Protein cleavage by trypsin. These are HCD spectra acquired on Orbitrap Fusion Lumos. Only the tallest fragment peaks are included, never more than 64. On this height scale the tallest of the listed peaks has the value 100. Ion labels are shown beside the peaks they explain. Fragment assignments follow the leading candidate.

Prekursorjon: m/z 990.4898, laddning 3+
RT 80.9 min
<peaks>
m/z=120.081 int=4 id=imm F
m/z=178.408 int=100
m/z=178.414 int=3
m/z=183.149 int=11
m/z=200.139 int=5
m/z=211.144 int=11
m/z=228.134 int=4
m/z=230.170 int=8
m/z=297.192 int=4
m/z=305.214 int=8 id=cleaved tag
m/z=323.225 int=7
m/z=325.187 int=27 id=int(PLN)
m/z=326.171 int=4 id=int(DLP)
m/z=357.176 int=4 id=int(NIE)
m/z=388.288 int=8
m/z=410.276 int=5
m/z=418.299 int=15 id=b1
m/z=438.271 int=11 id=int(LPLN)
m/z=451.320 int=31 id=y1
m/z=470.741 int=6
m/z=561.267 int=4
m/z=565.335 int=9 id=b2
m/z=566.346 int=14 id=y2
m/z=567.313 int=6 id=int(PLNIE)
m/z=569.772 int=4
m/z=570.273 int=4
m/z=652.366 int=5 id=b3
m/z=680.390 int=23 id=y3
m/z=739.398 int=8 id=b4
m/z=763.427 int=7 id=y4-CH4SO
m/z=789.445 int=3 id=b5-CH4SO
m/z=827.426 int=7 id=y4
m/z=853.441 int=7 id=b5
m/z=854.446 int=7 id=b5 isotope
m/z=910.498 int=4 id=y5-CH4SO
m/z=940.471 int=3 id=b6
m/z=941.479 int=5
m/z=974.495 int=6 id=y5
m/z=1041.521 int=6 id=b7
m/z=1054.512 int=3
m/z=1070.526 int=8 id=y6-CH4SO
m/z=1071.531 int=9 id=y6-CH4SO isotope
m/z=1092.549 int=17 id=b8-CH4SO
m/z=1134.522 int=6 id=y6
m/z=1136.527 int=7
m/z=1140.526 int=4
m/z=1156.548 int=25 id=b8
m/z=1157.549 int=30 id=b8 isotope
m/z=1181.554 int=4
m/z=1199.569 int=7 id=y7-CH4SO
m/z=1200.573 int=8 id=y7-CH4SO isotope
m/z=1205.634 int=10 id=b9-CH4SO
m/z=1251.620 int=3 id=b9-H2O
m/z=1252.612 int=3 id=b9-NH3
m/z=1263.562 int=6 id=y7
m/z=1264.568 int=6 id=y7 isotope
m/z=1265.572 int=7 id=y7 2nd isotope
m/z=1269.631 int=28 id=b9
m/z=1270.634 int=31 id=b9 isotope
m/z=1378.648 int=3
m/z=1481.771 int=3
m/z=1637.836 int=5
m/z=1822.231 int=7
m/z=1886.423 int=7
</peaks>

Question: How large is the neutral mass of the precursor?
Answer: It is 2968.448 Da, since (m/z − 1.00728) × 3 gives that value.

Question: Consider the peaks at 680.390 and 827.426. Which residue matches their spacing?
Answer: The difference is 147.036, which corresponds to methionine (M) with oxidation, residue mass 147.035.

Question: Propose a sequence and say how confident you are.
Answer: (+304.21)-LM(+15.99)SSNSTDLPLNIEC(+57.02)FM(+15.99)NDK(+304.21)
Est. probability: 0.99

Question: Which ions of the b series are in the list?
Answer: b1, b2, b3, b4, b5, b6, b7, b8 and b9.

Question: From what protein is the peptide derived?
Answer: Heat shock protein 105 kDa (HSPH1, Q92598), residues 276 to 295.

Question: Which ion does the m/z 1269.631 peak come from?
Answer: The peak at m/z 1269.631 is assigned to b9, which represents the first 9 residues (LMSSNSTDL), charge 1+.

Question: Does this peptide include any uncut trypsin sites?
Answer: The peptide contains none.